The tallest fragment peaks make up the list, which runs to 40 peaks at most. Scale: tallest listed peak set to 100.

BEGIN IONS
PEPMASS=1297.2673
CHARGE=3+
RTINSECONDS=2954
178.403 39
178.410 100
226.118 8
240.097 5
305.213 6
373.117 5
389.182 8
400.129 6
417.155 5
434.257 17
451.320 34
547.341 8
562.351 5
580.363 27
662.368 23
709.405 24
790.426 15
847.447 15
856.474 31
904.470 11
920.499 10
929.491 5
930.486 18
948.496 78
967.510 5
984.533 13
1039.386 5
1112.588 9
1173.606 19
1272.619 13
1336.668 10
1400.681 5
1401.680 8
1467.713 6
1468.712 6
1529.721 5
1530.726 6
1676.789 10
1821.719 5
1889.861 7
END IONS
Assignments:
y1 +K[+304.2071]	451.32
y2 +E	580.36
y3 +E	709.41
y4 +F	856.47
y5 +Q	984.53
y6 +Q	1112.59
y7 +C[+57.0215]	1272.62
y8 +Q	1400.68
y9 +E	1529.72
y10 +F	1676.79
b1 +[+304.2071]-E	434.26
b2 +L	547.34
b3 +D	662.37
b4 +Q	790.43
b5 +G	847.45
b6 +T	948.50
b8 +PQ	1173.61
b9 +Y	1336.67
b10 +M	1467.71
y2-H2O	562.35
y5-NH3	967.51
b6-H2O	930.49
a6	920.50
PQ internal	226.12
PQY internal	389.18
QC[+57.0215]Q internal	417.16
intact tag	305.21
y8 13C	1401.68
b10 13C	1468.71
y9 13C	1530.73
First choice: [+304.2071]-ELDQGTPQYMENM[+15.9949]EQVFEQC[+57.0215]QQFEEK[+304.2071]
Match confidence: 90%
Not ruled out: [+304.2071]-ELDQGTPQYM[+15.9949]ENMEQVFEQC[+57.0215]QQFEEK[+304.2071] (prob. 10%)
The fragments leave the site open.
PTMs: a TMTpro tag on the N-terminus, oxidation on M13, carbamidomethylation on C20 and a TMTpro tag on K26
Chemical formula: C154[13C]14H255N37[15N]4O58S3
Calculated mass: 3888.7778 Da
Protein match: Protein kinase C and casein kinase substrate in neurons protein 2 (PACSIN2, Q9UNF0)
Position in protein: 214-239
Observed mass: 3888.780 Da
Order not shown by the fragments: P7-Q8, E11-V16

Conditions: Source species: Homo sapiens. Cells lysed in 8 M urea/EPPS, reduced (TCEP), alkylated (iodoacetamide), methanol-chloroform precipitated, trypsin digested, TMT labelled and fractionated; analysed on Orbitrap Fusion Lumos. The digest was prepared with trypsin. Spectra were recorded on Orbitrap Fusion Lumos using HCD fragmentation.